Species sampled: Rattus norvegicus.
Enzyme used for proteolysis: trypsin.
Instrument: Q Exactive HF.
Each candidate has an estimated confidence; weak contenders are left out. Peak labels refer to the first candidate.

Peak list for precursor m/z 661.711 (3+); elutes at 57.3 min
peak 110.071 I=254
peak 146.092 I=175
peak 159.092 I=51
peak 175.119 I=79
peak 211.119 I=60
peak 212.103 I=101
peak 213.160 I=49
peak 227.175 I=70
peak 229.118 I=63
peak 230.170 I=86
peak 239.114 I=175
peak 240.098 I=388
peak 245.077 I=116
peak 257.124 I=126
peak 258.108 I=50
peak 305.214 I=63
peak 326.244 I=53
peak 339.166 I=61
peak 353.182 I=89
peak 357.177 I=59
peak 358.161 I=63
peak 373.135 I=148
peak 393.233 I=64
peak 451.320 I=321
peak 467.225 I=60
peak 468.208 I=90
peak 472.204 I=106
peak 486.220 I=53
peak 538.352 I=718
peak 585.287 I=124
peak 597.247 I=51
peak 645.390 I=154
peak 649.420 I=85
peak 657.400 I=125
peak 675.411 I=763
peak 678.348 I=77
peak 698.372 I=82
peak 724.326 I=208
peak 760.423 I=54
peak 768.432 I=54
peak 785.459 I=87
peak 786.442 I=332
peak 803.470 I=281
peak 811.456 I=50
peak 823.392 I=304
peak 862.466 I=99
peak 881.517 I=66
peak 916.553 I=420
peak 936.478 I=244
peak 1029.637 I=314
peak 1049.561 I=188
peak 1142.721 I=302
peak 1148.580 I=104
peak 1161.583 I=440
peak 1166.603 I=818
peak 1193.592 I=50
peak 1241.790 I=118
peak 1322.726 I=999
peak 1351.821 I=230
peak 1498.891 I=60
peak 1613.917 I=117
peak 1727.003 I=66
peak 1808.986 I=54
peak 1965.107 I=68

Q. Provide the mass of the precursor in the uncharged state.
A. 1982.111 Da, found by subtracting 1.00728 from the m/z and multiplying the difference by 3.

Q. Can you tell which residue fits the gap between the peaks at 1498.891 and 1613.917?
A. Gap: 115.026 | Match: aspartate (D) | Residue mass: 115.027

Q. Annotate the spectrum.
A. 110.071 (imm H), 213.160 (internal VL), 227.175 (internal LL), 229.118 (internal LD), 239.114 (b2-H2O), 240.098 (b2-NH3), 245.077 (internal DE), 257.124 (b2), 258.108 (internal EQ), 305.214 (cleaved tag), 326.244 (internal VLL), 353.182 (b3-NH3), 357.177 (internal QLD), 358.161 (internal LDE), 373.135 (internal DEQ), 393.233 (y4-H2O++), 451.320 (y1), 467.225 (b4-H2O), 468.208 (b4-NH3), 472.204 (internal DEQV), 486.220 (internal QLDE), 538.352 (y2), 597.247 (b5-NH3), 657.400 (y3-H2O), 675.411 (y3), 724.326 (b6-H2O), 785.459 (y4-H2O), 786.442 (y4-NH3), 803.470 (y4), 823.392 (b7-H2O), 916.553 (y5), 936.478 (b8-H2O), 1029.637 (y6), 1049.561 (b9-H2O), 1142.721 (y7), 1241.790 (y8), 1498.891 (y10), 1613.917 (y11), 1727.003 (y12)

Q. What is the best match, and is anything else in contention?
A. QQLDEQVLLLQHSK(tmtpro) [99%]

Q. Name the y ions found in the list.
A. y1, y2, y3, y4, y5, y6, y7, y8, y10, y11 and y12.